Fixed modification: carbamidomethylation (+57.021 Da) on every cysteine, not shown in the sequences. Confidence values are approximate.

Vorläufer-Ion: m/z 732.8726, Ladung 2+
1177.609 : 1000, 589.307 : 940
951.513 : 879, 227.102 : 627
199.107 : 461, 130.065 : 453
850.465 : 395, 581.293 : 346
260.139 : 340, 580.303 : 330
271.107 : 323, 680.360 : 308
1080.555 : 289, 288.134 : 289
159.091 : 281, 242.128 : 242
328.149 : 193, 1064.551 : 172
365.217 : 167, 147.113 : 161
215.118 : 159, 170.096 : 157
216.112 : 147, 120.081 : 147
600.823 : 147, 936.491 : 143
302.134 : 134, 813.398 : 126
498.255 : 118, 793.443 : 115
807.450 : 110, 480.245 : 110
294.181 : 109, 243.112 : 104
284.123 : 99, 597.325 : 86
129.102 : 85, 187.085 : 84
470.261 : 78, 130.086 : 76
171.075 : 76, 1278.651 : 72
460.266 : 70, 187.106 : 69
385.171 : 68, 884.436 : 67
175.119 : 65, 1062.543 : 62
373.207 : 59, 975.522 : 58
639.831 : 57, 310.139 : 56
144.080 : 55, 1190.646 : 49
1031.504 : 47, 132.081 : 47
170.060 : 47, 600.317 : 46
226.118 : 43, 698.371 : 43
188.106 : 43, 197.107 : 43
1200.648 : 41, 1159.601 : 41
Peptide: WTPETGLVTDAFK
Match probability: 0.99
PTMs: none
Molecular formula: C68H101N15O21
Monoisotopic mass: 1463.7296 Da
Mass error: +0.7 ppm
Matched intensity: 69%
Backbone bonds with an ion: 12 of 12
Observed mass: 1463.731 Da
Residues the ladder does not order: none
Fragment assignments:
ion	m/z
y1 +K	147.113
y2 +F	294.181
y3 +A	365.217
y4 +D	480.245
y5 +T	581.293
y6 +V	680.360
y7 +L	793.443
y8 +G	850.465
y9 +T	951.513
y10 +E	1080.555
y11 +P	1177.609
y11^2	589.307
y12 +T	1278.651
y12^2	639.831
b2 +WT	288.134
y1-H2O	129.102
y1-NH3	130.086
y10-H2O	1062.543
y11-H2O	1159.601
y11-H2O^2	580.303
a2	260.139
int TP	199.107
int PE	227.102
int TPE-H2O	310.139
int TPE	328.149
int PETG	385.171
int PETGL	498.255
int PETGLV	597.325
F immonium	120.081
W immonium	159.091

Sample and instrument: Species: Homo sapiens. Experimental condition: run type: fraction series; strain: Hep3B; material: cells; health: hepatocellular carcinoma; method: Q Exactive, data-dependent LC-MS/MS; fraction: fraction 9. Ions fragmented via HCD.